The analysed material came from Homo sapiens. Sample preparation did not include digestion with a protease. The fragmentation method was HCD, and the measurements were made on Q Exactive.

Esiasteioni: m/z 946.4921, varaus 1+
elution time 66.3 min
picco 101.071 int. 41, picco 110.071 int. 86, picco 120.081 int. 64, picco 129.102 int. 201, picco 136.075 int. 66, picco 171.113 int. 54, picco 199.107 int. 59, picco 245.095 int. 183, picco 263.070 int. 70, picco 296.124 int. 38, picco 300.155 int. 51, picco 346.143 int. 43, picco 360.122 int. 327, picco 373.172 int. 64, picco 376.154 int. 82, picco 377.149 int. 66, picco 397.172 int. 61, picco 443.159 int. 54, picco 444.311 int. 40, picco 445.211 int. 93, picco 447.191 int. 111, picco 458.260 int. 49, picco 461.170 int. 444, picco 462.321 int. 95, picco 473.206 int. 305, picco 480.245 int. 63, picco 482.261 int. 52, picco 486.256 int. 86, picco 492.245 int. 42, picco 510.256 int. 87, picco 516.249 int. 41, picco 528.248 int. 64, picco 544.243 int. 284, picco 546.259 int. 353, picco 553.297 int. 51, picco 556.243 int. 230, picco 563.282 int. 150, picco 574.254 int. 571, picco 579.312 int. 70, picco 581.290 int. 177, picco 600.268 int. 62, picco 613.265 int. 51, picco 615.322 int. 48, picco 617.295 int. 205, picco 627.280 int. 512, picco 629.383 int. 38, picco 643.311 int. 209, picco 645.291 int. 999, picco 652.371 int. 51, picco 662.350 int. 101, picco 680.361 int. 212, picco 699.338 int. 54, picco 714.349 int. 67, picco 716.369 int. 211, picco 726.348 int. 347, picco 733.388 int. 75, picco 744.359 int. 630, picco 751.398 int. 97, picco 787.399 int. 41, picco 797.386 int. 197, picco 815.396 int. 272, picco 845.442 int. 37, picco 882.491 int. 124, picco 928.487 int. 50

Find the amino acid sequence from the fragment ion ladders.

At charge 1+, a precursor m/z of 946.4921 gives a neutral mass of 945.485 Da.

b ions read from the N-terminal end; the starting point is a proton (1.007):
b2 199.107: +198.100 = tentatively P + T, order unknown
b3 346.143: +147.036 = M(+15.99)
b4 461.170: +115.027 = D
b5 574.254: +113.084 = L/I
b6 645.291: +71.037 = A
b7 744.359: +99.068 = V
b8 815.396: +71.037 = A
The last b ion falls 113.09 short of MH+ minus water, which corresponds to L/I

These singly charged ions give only part of the sequence: (198.100 Da)M[+15.9949]DLAVAL. Each L may be isoleucine.

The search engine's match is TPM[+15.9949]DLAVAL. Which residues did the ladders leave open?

TP weighs 198.100, for the gap of 198.100.
Its calculated mass is 945.484 Da, and the precursor gives 945.485.

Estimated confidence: 99%
Marked peaks: 645.291 b6; 744.359 b7; 574.254 b5; 627.280 b6-18; 461.170 b4; 546.259 a5; 726.348 b7-18; 360.122 int PM[+15.9949]D; 473.206 int PM[+15.9949]DL; 544.243 int PM[+15.9949]DLA; 815.396 b8; 556.243 b5-18; 680.361 b7-64; 716.369 a7; 643.311 int PM[+15.9949]DLAV; 617.295 a6; 797.386 b8-18; 245.095 int PM[+15.9949]; 581.290 b6-64; 882.491 parent-64; 447.191 int M[+15.9949]DLA; 751.398 b8-64; 510.256 b5-64; 376.154 int M[+15.9949]DL; 263.070 int M[+15.9949]D; 397.172 b4-64; 199.107 b2; 171.113 a2; 443.159 b4-18; 300.155 int DLA; 928.487 parent-18; 346.143 b3; 787.399 a8; 845.442 y8